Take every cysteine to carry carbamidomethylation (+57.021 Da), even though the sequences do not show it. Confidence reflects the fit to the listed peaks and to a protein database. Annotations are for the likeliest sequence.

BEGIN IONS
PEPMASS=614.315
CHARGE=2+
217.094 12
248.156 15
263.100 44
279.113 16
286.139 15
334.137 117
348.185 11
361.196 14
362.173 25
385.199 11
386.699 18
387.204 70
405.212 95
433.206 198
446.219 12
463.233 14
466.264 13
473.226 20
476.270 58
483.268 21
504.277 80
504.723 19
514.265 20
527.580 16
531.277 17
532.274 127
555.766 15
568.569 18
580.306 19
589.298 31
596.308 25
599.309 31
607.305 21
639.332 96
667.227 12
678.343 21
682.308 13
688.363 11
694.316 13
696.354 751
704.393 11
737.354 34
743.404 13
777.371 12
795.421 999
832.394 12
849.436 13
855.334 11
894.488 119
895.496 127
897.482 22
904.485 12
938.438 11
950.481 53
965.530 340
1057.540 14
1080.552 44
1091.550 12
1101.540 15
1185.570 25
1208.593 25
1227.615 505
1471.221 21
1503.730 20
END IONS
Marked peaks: y3 476.270; y4 639.332; y5 696.354; y6 795.421; y7 894.488; y8 965.530; y8++ 483.268; y9 1080.552; b2 263.100; b3 334.137; b4 433.206; b5 532.274; b6 589.298; y5-H2O 678.343; b5-H2O 514.265; a4 405.212; a5 504.277; precursor 1227.615; int. DAV 286.139; y7 isotope 895.496
Possible peptides:
1. FDAVVGYK(hib)DK | 85%
Calculated monoisotopic mass: 1226.6183 Da; Intensity explained: 82%; From protein: Estradiol 17-beta-dehydrogenase 11 (Hsd17b11, Q9EQ06); Position in protein: 289-298

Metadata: The biological source of the sample is Mus musculus. Recorded for this sample: material: kidney. Protein cleavage by trypsin. Acquisition was done on timsTOF Pro. Processing: isotope clusters collapsed and converted to charge 1; other peaks left as measured.